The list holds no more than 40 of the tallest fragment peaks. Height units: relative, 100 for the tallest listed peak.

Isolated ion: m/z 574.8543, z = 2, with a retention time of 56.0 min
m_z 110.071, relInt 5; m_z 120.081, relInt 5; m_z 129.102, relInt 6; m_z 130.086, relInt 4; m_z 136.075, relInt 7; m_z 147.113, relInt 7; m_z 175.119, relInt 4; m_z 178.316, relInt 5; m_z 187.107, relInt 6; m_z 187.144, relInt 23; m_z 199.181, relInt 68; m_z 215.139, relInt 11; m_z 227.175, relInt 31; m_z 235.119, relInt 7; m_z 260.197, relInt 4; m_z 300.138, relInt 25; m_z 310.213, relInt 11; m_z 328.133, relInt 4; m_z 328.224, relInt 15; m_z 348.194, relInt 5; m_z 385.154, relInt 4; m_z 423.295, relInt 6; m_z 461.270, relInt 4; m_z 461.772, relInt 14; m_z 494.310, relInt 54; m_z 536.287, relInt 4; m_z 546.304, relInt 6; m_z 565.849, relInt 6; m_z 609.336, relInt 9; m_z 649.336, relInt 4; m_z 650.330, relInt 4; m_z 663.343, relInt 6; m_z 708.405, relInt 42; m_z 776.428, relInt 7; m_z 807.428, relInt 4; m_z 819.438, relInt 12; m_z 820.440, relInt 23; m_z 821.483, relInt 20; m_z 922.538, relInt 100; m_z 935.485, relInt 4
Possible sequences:
#1 LITIVDPHIK (near certain)
Modifications: none; Chemical formula: C54H93N13O14; Precursor mass error: -2.1 ppm; Matched intensity: 76%; Order not fixed by the main ion series: P7-H8
Fragment ions: y8+ = 922.538; a2+ = 199.181; y4+ = 494.310; y6+ = 708.405; b2+ = 227.175; int IT-CO = 187.144; y7+ = 821.483; b3+ = 328.224; y8++ = 461.772; int IT = 215.139; b3-H2O+ = 310.213; y5+ = 609.336; int PH = 235.119; y1+ = 147.113; b4-H2O+ = 423.295; precursor-H2O++ = 565.849; y1-H2O+ = 129.102; imm(H) = 110.071; y2+ = 260.197; y1-NH3+ = 130.086

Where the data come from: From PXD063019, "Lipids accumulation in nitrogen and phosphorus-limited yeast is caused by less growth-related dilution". Species listed for the study: Yarrowia lipolytica and Rhodotorula toruloides. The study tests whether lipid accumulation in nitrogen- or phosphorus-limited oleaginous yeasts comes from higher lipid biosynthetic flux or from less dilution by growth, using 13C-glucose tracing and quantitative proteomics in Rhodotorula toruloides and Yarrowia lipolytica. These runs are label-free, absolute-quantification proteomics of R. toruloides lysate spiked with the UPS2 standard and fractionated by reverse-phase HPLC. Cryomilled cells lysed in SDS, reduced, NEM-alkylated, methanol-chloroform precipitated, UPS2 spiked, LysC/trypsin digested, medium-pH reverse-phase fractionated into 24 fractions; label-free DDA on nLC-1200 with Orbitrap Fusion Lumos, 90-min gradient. Sample details: strain: IFO0880; material: cells; method: label-free data-dependent acquisition, Orbitrap Fusion Lumos. The proteins were cleaved with trypsin. Ions fragmented via HCD.